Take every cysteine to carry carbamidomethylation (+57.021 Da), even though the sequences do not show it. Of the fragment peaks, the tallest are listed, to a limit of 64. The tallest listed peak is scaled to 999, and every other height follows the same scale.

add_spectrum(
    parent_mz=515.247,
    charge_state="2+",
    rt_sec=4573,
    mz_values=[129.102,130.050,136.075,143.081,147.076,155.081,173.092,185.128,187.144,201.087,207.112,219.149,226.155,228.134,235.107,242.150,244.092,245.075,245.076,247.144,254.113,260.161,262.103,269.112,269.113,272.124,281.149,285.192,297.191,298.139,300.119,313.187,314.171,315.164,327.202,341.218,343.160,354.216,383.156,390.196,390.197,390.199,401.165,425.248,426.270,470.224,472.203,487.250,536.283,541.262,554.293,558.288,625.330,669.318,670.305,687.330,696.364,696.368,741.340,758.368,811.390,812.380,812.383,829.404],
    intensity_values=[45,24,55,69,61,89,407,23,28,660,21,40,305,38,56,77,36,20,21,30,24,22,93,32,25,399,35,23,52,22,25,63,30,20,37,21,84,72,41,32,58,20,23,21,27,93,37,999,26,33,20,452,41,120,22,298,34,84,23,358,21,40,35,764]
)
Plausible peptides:
- AEAAEAPKQD	99%
PTMs: none
Elemental formula: C42H68N12O18
Monoisotopic mass: 1028.4775 Da
Explained intensity: 81%
Bond coverage: 7 of 9
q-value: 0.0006
Protein match: Small ribosomal subunit protein uS2 (rpsB, A0A0V8RT35)
Taxon: Schaalia odontolytica
Precursor neutral mass: 1028.479 Da
Order taken from the database: A1-E2, Q9-D10
Annotation: AA internal at 143.081; a2 at 173.092; b2 at 201.087; PK internal at 226.155; y2-H2O at 244.092; y2-NH3 at 245.076; b3-H2O at 254.113; y2 at 262.103; b3 at 272.124; APK internal at 297.191; EAP internal at 298.139; a4 at 315.164; b4 at 343.160; PKQ internal at 354.216; y3 at 390.199; EAAE internal at 401.165; APKQ internal at 425.248; y4-NH3 at 470.224; b5 at 472.203; y4 at 487.250; y5-NH3 at 541.262; y5 at 558.288; y6-H2O at 669.318; y6-NH3 at 670.305; y6 at 687.330; y7-NH3 at 741.340; y7 at 758.368; y8-H2O at 811.390; y8-NH3 at 812.380; y8 at 829.404

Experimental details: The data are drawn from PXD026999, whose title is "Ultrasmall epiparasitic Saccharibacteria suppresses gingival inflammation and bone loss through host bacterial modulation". Sample source (organism): Schaalia odontolytica. Sample details: material: cell wall; medium: brain heart infusion (BHI) broth; time: 24 h growth; extract: mutanolysin-released cell wall proteins. Proteolysis was carried out with trypsin. For these measurements the instrument was Orbitrap Fusion.